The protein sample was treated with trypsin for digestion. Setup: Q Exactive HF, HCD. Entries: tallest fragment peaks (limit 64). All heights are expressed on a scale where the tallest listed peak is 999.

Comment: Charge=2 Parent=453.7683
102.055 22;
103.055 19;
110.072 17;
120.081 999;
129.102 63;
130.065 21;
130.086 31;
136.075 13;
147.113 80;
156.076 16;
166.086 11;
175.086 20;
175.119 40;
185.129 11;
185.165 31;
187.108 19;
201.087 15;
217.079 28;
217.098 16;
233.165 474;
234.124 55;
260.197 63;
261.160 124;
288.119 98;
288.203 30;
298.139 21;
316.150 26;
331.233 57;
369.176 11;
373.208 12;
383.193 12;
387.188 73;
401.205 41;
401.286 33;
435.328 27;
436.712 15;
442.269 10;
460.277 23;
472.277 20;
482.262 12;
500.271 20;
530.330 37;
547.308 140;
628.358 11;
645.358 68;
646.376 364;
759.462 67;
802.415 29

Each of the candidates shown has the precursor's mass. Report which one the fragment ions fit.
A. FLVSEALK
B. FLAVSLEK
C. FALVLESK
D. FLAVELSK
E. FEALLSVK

Answer: A

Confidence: 0.99
Fragment ions:
147.113 y1
260.197 y2
331.233 y3
460.277 y4
547.308 y5
646.376 y6
759.462 y7
261.160 b2
129.102 y1-H2O
130.086 y1-NH3
442.269 y4-H2O
233.165 a2
185.129 internal AL
187.108 internal VS
201.087 internal EA
288.119 internal SEA
298.139 internal VSE-H2O
316.150 internal VSE
387.188 internal VSEA
401.205 internal SEAL
102.055 imm(E)
120.081 imm(F)